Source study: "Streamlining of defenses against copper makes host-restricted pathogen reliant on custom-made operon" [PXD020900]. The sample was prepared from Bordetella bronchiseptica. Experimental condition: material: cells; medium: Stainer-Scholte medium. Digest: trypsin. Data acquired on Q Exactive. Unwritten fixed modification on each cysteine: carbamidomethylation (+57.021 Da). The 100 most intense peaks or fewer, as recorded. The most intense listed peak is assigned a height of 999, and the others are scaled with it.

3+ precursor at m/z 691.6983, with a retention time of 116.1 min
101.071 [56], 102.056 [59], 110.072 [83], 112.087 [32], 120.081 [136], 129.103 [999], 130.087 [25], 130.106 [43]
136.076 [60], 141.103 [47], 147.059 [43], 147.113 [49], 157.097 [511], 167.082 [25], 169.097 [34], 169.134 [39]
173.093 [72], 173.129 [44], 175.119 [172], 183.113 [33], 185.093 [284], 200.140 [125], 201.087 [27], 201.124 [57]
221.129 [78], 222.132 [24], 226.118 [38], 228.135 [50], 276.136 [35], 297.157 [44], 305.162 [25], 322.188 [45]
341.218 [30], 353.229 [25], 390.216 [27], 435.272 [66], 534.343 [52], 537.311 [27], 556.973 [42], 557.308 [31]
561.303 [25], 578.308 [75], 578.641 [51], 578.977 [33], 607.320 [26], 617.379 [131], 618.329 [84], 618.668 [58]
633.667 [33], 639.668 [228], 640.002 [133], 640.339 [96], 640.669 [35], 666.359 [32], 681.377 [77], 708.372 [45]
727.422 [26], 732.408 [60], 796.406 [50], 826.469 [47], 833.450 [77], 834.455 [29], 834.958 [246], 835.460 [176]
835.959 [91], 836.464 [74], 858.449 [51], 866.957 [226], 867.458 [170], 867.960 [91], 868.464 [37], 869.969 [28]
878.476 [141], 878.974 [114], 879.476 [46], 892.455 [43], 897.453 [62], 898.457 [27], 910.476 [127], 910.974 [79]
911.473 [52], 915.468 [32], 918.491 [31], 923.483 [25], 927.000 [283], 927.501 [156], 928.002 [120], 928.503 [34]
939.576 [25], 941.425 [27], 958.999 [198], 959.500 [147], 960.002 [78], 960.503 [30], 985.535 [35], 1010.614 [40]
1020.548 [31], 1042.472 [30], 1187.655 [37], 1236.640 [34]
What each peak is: 102.056: immonium E, 112.087: immonium R-17, 120.081: immonium F, 129.103: a2, 130.106: a2 13C, 157.097: b2, 167.082: internal PS-18, 175.119: y1, 185.093: internal PS, 305.162: y2-17, 322.188: y2, 353.229: internal PVR, 435.272: y3, 534.343: y4, 537.311: b6, 607.320: y15^3, 617.379: y5-64, 639.668: y16^3, 640.002: y16^3 13C, 640.339: y16^3 13C2, 640.669: y16^3 13C3, 666.359: internal PSPVRE, 681.377: y5, 708.372: internal PVREPE, 732.408: y6-64, 796.406: y6, 833.450: y7-64, 834.455: y7-64 13C, 834.958: y14-64^2, 835.460: y14-64^2 13C, 835.959: y14-64^2 13C2, 836.464: y14-64^2 13C3, 858.449: y14-17^2, 866.957: y14^2, 867.458: y14^2 13C, 867.960: y14^2 13C2, 868.464: y14^2 13C3, 878.476: y15-64^2, 878.974: y15-64^2 13C, 879.476: y15-64^2 13C2, 897.453: y7, 898.457: y7 13C, 910.476: y15^2, 910.974: y15^2 13C, 911.473: y15^2 13C2, 927.000: y16-64^2, 927.501: y16-64^2 13C, 928.002: y16-64^2 13C2, 928.503: y16-64^2 13C3, 958.999: y16^2, 959.500: y16^2 13C, 960.002: y16^2 13C2, 960.503: y16^2 13C3
Ranked matches: {"GVPSPVREPEKTDM[Oxidation]VIFR": "99%"}
Modifications: oxidation on M14 | Formula: C91H149N25O28S | Bond coverage: 11 of 17 | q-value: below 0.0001 | Protein: Isocitrate dehydrogenase [NADP] (icd, A0ABR4RLH2) | Precursor neutral mass: 2072.073 Da | Stretches of unproven order: G1-V2, P5-V6, R7-K11